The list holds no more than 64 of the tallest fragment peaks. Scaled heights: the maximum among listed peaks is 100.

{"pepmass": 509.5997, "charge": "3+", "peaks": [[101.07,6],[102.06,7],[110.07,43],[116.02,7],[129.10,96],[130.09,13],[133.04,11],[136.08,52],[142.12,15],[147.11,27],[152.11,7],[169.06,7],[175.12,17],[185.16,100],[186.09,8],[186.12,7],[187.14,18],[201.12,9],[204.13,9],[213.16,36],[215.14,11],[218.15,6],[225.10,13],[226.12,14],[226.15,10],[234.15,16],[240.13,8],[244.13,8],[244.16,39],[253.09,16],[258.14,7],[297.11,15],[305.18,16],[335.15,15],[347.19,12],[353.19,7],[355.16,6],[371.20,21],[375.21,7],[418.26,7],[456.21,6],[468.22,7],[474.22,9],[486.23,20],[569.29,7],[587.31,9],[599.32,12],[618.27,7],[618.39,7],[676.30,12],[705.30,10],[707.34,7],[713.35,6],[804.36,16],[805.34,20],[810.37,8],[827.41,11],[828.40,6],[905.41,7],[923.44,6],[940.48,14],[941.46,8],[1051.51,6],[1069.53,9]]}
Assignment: LTDKELNNIDHSK (0.99)
Elemental formula: C64H107N19O24
Monoisotopic mass: 1525.7736 Da
Precursor error: +2.4 ppm
Bonds covered: 11 of 12
From protein: MIF4G domain-containing protein (NCU07868, U9WGE0)
Residues: 752-764
Protein's organism: Neurospora crassa
Assignments:
102.06	E immonium
110.07	H immonium
129.10	y1-H2O
130.09	y1-NH3
147.11	y1
187.14	a2
215.14	b2
234.15	y2
353.19	y3-H2O
371.20	y3
468.22	y4-H2O
474.22	internal-TDKE
486.23	y4
569.29	b5-H2O
587.31	b5
599.32	y5
707.34	y12 2+
713.35	y6
810.37	y7-NH3
827.41	y7
940.48	y8
1051.51	y9-H2O
1069.53	y9

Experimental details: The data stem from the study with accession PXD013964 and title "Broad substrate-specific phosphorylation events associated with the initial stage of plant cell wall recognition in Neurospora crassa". Taxon: Neurospora crassa. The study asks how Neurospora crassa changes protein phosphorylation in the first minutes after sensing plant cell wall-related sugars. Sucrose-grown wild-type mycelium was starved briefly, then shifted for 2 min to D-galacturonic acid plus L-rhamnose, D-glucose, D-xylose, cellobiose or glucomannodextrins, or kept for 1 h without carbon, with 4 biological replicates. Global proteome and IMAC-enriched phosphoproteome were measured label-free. The enzyme used for digestion was trypsin. Instrument: Q Exactive.